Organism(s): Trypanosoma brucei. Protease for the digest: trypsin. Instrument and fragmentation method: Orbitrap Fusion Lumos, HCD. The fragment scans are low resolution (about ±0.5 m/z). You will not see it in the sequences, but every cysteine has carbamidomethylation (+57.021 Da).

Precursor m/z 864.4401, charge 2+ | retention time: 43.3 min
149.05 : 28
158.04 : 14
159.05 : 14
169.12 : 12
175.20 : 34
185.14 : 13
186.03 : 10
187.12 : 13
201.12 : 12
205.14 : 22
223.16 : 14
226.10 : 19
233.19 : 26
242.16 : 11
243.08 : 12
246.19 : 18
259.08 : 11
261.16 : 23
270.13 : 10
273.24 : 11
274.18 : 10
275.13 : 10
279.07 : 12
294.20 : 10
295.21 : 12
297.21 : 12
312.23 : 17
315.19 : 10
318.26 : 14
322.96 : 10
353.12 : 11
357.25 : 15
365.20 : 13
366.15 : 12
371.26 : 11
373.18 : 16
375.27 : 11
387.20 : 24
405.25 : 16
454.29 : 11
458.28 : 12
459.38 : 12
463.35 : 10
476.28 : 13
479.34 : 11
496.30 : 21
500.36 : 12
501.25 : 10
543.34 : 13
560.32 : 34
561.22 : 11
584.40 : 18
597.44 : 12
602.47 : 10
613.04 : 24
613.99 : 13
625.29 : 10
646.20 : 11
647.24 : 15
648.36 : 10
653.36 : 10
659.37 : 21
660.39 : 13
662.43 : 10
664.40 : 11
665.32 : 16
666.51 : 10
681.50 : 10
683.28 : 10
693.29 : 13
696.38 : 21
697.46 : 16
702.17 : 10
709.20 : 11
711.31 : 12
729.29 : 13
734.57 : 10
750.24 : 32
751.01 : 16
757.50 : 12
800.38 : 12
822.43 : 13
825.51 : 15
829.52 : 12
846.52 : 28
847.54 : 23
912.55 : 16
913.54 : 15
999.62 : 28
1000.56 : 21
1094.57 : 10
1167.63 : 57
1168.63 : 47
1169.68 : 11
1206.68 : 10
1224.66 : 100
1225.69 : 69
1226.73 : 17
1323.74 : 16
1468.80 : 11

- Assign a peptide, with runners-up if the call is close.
  LFGSVGPASSEAEALHR
Estimated confidence: confident
Could also be: nothing close

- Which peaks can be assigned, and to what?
  175.20 is y1, 312.23 is y2, 496.30 is y4, 625.29 is y5, 696.38 is y6, 825.51 is y7, 912.55 is y8, 999.62 is y9, 500.36 is y9++, 1167.63 is y11, 584.40 is y11++, 1224.66 is y12, 613.04 is y12++, 1323.74 is y13, 662.43 is y13++, 734.57 is y15++, 261.16 is b2, 318.26 is b3, 405.25 is b4, 294.20 is y2-H2O, 295.21 is y2-NH3, 479.34 is y4-NH3, 1206.68 is y12-H2O, 387.20 is b4-H2O, 543.34 is b6-H2O, 233.19 is a2, 476.28 is a5, 1000.56 is y9 isotope, 1168.63 is y11 isotope, 1225.69 is y12 isotope

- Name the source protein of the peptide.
  Uncharacterized protein (Tb05.29K2.720, Q57VW0), residues 49 to 65.